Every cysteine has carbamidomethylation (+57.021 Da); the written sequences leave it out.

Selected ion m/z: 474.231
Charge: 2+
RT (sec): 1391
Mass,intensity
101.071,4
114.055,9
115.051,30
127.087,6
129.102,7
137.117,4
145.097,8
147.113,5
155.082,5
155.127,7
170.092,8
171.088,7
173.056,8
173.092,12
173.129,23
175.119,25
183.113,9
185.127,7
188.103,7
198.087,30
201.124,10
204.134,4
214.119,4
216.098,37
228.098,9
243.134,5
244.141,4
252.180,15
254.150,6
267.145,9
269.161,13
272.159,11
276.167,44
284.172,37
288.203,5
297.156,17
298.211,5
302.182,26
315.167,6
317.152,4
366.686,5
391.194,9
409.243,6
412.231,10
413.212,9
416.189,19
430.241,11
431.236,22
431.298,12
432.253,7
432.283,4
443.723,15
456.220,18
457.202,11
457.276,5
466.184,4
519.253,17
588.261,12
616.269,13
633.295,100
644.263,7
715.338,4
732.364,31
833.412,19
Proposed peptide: [Carbamyl]-ATVNQDTR, confident
PTMs: carbamylation on the N-terminus | Molecular formula: C36H62N14O16 | Bond coverage: 7 of 7 | Precursor neutral mass: 946.447 Da
Assignments:
| m/z | ion |
|---|---|
| 175.119 | y1 |
| 276.167 | y2 |
| 391.194 | y3 |
| 519.253 | y4 |
| 633.295 | y5 |
| 317.152 | y5++ |
| 732.364 | y6 |
| 366.686 | y6++ |
| 833.412 | y7 |
| 115.051 | b1 |
| 216.098 | b2 |
| 315.167 | b3 |
| 616.269 | y5-NH3 |
| 715.338 | y6-NH3 |
| 198.087 | b2-H2O |
| 297.156 | b3-H2O |
| 188.103 | a2 |
| 173.129 | internal TV-CO |
| 183.113 | internal TV-H2O |
| 201.124 | internal TV |
| 214.119 | internal VN |
| 457.202 | internal VNQD |
| 101.071 | Imm-Q |

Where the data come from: Taxon: Homo sapiens. Recorded for this sample: material: cells; strain: 143B.TK- and its rho0 derivative (mixed); method: SILAC labelling, Q Exactive; silac mix: rho0 cells versus parental 143B.TK- cells. For digestion, trypsin was used. The spectra were recorded with HCD fragmentation.